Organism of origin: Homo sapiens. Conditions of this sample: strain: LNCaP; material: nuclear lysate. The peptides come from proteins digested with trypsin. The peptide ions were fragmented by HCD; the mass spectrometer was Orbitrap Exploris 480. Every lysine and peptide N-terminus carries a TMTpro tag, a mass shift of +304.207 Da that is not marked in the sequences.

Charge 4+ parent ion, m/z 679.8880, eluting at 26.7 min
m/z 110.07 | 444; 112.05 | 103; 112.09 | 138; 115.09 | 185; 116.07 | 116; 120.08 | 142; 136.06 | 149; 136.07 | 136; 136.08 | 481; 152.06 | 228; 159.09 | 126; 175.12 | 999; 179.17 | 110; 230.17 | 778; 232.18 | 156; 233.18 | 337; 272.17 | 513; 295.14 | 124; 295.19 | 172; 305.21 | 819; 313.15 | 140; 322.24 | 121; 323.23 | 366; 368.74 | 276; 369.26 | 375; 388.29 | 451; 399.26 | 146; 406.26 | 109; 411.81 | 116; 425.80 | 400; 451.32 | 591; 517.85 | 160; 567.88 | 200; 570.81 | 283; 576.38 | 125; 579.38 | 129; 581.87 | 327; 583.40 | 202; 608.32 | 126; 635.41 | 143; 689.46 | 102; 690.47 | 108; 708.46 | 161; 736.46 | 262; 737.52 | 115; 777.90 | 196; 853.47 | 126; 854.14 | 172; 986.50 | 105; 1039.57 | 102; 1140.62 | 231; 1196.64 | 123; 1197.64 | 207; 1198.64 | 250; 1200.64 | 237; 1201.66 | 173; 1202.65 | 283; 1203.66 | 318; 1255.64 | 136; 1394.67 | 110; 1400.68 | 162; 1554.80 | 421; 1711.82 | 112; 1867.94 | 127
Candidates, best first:
1. KLPSQPTTDTSTDKER [0.99]
PTMs: only the fixed ones; Calculated mass: 2715.5225 Da; Error: +0.2 ppm; Intensity explained: 36%; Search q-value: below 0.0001; Organism: Homo sapiens; Precursor neutral mass: 2715.523 Da
Fragment assignments: 175.12 (y1); 736.46 (y3); 368.74 (y3^2); 1039.57 (y6); 1140.62 (y7); 570.81 (y7^2); 1255.64 (y8); 1554.80 (y11); 777.90 (y11^2); 737.52 (b1); 369.26 (b1^2); 425.80 (b2^2); 517.85 (b4^2); 581.87 (b5^2); 295.14 (internal-PSQ-18); 313.15 (internal-PSQ); 112.09 (imm(R-17)); 305.21 (whole tag)